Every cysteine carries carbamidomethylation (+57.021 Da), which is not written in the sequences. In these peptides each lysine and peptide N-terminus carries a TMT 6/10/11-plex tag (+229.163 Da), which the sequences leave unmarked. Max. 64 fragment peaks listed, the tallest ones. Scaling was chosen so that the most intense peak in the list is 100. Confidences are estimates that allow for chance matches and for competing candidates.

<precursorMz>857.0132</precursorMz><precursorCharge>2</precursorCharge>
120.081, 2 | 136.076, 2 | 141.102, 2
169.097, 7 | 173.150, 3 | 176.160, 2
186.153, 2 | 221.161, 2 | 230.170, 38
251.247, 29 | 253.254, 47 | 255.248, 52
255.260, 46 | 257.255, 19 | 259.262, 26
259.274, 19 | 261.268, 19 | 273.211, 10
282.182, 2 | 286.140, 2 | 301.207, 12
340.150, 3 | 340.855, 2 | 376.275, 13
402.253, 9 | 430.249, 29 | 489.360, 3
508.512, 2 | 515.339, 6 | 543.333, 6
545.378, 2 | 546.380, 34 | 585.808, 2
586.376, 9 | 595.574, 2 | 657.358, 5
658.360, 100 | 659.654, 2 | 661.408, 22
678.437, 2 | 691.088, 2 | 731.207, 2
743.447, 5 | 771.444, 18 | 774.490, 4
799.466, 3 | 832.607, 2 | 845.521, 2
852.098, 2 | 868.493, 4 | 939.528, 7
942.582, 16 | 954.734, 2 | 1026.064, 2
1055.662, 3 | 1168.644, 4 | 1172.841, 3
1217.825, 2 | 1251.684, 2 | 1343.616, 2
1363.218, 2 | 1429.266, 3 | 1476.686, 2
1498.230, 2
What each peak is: 141.10 (PA-CO internal), 169.10 (PA internal), 230.17 (cleaved tag), 273.21 (a1), 282.18 (IPA internal), 286.14 (IN[Deamidated]G internal), 301.21 (b1), 376.28 (y1), 402.25 (a2), 430.25 (b2), 489.36 (y2), 515.34 (a3), 543.33 (b3), 546.38 (y3), 658.36 (b4), 661.41 (y4), 743.45 (a5), 771.44 (b5), 774.49 (y5), 845.52 (y6), 868.49 (b6), 939.53 (b7), 942.58 (y7), 1055.66 (y8)
Top hit: AEIDIPAIN[Deamidated]GLK
Est. probability: 99%
Molecular formula: C72[13C]8H135N15[15N]2O23; Mass error: -0.4 ppm; Bonds covered: 11 of 11; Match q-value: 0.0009; Residues the ladder does not order: none

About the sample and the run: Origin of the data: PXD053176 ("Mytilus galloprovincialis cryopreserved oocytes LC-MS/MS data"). Material from Mytilus galloprovincialis was analysed. Experimental condition: material: oocytes; multiplexed conditions: seawater control, DMSO 1.5 M, ethylene glycol 1.5 M, each cryoprotectant with flash freezing or monitored slow freezing; fraction: 3. Peptides were generated by digestion with trypsin. The instrument in this experiment was LTQ Orbitrap Elite.